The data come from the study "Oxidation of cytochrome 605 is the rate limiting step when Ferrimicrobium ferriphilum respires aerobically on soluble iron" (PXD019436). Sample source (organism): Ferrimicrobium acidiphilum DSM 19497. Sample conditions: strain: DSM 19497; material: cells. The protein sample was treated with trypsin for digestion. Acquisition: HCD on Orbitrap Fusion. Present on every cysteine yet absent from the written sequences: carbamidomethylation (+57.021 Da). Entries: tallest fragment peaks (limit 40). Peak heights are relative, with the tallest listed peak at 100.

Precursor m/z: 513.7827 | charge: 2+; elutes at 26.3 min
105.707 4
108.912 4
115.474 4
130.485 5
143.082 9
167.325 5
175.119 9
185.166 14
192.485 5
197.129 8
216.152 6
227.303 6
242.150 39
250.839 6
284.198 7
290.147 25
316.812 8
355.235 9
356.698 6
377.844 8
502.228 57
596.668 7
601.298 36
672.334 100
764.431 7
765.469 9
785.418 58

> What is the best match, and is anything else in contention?
AAVIAVPDDR
Est. probability: 99%

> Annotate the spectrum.
y1	175.119
y2	290.147
y4	502.228
y5	601.298
y6	672.334
y7	785.418
b2	143.082
b3	242.150
b4	355.235
internal VP	197.129
internal AVI	284.198